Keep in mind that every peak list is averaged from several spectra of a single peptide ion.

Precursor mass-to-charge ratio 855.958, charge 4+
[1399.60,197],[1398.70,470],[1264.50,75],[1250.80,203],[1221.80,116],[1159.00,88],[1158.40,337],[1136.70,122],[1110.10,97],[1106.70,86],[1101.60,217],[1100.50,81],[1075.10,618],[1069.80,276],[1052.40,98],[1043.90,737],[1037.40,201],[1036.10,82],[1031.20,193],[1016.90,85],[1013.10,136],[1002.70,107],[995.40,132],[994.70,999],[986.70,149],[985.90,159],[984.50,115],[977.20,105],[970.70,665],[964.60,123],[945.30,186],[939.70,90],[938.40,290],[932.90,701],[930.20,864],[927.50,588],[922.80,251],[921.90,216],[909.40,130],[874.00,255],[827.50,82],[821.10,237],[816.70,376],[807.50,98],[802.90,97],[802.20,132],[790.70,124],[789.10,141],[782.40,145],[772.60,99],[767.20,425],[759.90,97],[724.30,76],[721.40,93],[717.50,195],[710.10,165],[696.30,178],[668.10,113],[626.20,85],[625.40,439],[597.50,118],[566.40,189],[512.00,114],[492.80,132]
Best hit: VVLAEIPTVAIDLVEINVNTSVM(ox)PDEFLAHR
Assignment confidence: 0.99
Modified residues: oxidation on M23; Calculated monoisotopic mass: 3419.8010 Da; Matched intensity: 54%
Fragment assignments: 492.80 y8^2+, 566.40 y9^2+, 625.40 b6, 710.10 y12^2+, 767.20 y13^2+, 772.60 y6 or y20^3+, 816.70 y14^2+, 930.20 y16^2+, 932.90 y25^3+, 945.30 b18^2+, 970.70 y26^3+, 984.50 y8, 994.70 y17^2+, 1043.90 y18^2+ or b20-H2O^2+, 1075.10 y29^3+, 1100.50 y19^2+, 1106.70 b11, 1136.70 b22-H2O^2+, 1158.40 y20^2+, 1221.80 b12, 1398.70 y25^2+

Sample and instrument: The biological source of the sample is Schizosaccharomyces pombe. Frag. method: CID. Fragment m/z values are accurate only to about 0.5.